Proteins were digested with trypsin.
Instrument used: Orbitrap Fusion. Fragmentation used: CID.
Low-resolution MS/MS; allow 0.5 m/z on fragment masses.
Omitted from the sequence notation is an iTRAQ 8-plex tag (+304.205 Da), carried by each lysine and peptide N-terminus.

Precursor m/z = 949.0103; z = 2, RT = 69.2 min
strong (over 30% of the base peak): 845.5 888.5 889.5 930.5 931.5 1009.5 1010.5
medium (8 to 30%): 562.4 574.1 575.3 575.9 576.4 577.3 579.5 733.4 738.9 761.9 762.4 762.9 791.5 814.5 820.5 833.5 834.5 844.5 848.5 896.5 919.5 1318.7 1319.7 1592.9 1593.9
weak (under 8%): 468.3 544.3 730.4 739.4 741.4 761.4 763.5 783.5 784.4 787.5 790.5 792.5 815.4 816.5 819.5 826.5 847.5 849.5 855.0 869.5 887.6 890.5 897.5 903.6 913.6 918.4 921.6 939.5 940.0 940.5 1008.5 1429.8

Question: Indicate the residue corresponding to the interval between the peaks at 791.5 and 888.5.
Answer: The residue mass of proline (P) is 97.1, which matches the gap of 97.0.

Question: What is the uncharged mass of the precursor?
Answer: The neutral mass is 1896.006 Da, from (m/z − 1.00728) × 2.

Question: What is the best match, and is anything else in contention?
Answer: {"YHQYIPPDQK": "90%"}

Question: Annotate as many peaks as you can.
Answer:
ion	m/z
y2+	579.5
y4+	791.5
y5+	888.5
b1+	468.3
b3+	733.4
b4+	896.5
b5+	1009.5
b8+	1318.7
y2-NH3+	562.4
y7-H2O++	574.1
a2+	577.3
p-H2O++	940.0
y5+ isotope	889.5
b4+ isotope	897.5
b5+ isotope	1010.5
b8+ isotope	1319.7

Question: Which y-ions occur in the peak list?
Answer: y2, y4 and y5.

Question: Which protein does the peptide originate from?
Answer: Myocardin (Myocd, Q8VIM5), residues 261 to 270; the same sequence is also encoded elsewhere (other genes: 1).

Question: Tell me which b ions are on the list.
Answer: b1, b3, b4, b5 and b8.